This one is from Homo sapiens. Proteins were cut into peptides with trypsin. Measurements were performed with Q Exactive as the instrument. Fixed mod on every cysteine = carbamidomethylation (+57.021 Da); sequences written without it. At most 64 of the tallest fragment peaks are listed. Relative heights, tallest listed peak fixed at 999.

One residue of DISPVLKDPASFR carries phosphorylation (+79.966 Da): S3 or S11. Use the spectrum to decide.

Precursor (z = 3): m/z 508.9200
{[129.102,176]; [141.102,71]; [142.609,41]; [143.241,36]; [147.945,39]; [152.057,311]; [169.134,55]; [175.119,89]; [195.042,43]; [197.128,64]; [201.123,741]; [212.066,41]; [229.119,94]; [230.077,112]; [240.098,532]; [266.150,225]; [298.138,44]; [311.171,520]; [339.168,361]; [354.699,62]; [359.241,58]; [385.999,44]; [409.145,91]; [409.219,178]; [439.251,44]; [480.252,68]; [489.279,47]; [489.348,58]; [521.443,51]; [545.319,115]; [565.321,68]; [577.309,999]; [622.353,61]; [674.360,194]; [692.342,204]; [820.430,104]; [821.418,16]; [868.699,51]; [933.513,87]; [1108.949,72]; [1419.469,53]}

It sits on S3: DIS(ph)PVLKDPASFR. Agreement with y3 at 409.219, y5 at 577.309 and y6 at 692.342 is found for S3 but not for S11.

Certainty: 99%
Peak annotations: 175.119 = y1 +R, 409.219 = y3 +SF, 480.252 = y4 +A, 577.309 = y5 +P, 692.342 = y6 +D, 820.430 = y7 +K, 933.513 = y8 +L, 565.321 = y10^2 +PV, 229.119 = b2 +DI, 298.138 = b3-H3PO4, 201.123 = a2, 169.134 = PV-CO internal, 197.128 = PV internal